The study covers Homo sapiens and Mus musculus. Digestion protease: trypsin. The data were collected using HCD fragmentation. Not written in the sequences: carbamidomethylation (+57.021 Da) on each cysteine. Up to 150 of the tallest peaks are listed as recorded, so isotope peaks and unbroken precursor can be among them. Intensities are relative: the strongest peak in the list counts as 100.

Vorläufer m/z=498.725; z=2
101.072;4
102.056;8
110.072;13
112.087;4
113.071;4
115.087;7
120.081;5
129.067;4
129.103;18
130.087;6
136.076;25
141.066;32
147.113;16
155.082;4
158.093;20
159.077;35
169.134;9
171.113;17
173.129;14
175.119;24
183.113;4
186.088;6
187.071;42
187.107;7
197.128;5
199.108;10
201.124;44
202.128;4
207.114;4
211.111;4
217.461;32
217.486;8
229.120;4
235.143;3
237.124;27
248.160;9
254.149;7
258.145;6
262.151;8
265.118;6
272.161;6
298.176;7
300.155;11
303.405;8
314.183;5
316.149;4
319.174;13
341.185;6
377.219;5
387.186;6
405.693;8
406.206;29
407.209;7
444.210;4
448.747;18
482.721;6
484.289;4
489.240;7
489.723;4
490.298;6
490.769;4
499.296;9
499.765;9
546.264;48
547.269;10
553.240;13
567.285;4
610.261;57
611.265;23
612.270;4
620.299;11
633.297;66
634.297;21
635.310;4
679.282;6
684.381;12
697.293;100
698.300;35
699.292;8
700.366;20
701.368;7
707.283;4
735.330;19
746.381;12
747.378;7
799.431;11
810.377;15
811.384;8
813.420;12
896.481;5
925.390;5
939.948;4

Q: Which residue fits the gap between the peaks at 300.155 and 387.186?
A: The spacing of 87.031 matches serine (S), whose residue mass is 87.032.

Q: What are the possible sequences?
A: ADLSGM[+15.9949]SGSR
Posterior probability: 99%

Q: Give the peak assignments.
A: 112.087 imm(R-NH3) | 158.093 y1-NH3+ | 159.077 a2+ | 175.119 y1+ | 187.071 b2+ | 258.145 LSG internal | 262.151 y2+ | 272.161 a3+ | 300.155 b3+ | 316.149 DLS internal | 319.174 y3+ | 387.186 b4+ | 405.693 y8++ | 406.206 y4+ | 407.209 y4+ 13C | 444.210 b5+ | 489.240 y5-CH4SO+ | 489.723 precursor-H2O++ | 546.264 y6-CH4SO+ | 547.269 y6-CH4SO+ 13C | 553.240 y5+ | 610.261 y6+ | 611.265 y6+ 13C | 612.270 y6+ 13C2 | 633.297 y7-CH4SO+ | 634.297 y7-CH4SO+ 13C | 679.282 y7-H2O+ | 697.293 y7+ | 698.300 y7+ 13C | 746.381 y8-CH4SO+ | 747.378 y8-CH4SO+ 13C | 810.377 y8+ | 811.384 y8+ 13C

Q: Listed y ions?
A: y1, y2, y3, y4, y5, y6, y7 and y8.

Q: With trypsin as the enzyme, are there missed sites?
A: Zero.